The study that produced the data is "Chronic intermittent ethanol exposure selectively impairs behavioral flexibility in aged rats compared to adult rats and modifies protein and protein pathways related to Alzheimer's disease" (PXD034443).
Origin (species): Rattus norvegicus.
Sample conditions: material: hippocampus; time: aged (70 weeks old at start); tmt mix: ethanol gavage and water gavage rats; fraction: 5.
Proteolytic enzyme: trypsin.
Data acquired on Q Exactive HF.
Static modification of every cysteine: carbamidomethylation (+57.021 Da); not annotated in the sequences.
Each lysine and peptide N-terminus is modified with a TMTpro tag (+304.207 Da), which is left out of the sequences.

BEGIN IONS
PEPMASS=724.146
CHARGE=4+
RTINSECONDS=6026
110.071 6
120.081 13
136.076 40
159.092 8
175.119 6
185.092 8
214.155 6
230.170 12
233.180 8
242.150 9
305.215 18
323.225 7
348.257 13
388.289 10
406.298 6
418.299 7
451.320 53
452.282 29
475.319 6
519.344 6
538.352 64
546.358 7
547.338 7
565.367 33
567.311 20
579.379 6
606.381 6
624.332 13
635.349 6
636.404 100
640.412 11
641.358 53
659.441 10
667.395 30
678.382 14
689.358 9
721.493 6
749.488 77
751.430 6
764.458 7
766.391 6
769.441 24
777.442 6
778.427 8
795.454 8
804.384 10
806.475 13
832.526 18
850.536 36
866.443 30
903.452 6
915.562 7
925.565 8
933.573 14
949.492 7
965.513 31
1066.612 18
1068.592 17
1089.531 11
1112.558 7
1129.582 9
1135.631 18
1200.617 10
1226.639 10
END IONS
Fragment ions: 120.081: Imm-F, 136.076: Imm-Y, 214.155: LQ-CO internal, 242.150: LQ internal, 305.215: intact tag, 451.320: y1, 452.282: b1, 538.352: y2, 565.367: b2, 636.404: b3, 667.395: y3, 721.493: a4, 749.488: b4, 777.442: y4-H2O, 778.427: y4-NH3, 795.454: y4, 832.526: b5-H2O, 850.536: b5, 933.573: b6-H2O, 949.492: y6-NH3, 1066.612: b7, 1112.558: y7-NH3, 1129.582: y7, 1200.617: y8, 1226.639: b8
Top candidate: FLAITTDCLQILAYGNQESK 60%; alternatively FLAITTDCLQLLAYGNQESK 40%
Precursor neutral mass: 2892.555 Da